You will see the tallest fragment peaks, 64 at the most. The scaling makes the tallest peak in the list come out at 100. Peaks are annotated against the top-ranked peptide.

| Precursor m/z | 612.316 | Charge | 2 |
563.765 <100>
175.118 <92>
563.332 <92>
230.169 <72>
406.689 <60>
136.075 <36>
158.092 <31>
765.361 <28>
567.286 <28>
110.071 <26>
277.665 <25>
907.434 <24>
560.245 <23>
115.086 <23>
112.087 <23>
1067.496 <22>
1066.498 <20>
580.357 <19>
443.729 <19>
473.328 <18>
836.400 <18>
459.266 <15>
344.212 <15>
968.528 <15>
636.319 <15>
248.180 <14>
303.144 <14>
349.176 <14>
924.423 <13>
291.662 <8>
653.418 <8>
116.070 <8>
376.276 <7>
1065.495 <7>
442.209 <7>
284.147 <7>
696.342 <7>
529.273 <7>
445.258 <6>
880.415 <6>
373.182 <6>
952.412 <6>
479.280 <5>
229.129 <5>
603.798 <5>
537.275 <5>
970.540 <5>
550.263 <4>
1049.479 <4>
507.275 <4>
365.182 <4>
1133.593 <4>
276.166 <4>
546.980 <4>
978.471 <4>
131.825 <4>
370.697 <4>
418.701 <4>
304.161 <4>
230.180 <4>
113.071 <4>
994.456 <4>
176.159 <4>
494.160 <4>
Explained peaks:
- y1 +R, 175.118
- y5, 459.266
- y8 +YEE, 880.415
- b1 +(tmt)-N, 344.212
- b2 +Y, 507.275
- b3 +E, 636.319
- b4 +E, 765.361
- b5 +A, 836.400
- b6 +A, 907.434
- b7 +A, 978.471
- y1-17, 158.092
- y2-17, 229.129
- a2, 479.280
- precursor-17^2, 603.798
- imm R-17, 112.087
- imm Y, 136.075
- tag ion, 230.169
Matches: {"(tmt)-NYEEAAAAR": "99%"}
PTMs: a TMT 6/10/11-plex tag on the N-terminus | Molecular formula: C49[13C]4H83N14[15N]O18 | From protein: SAM domain-containing protein (CHLRE_01g004550v5, A0A2K3E531) | Residues: 707-715

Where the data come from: The sample analysed here came from Chlamydomonas reinhardtii. Digest: trypsin. Note that fragmentation was by HCD.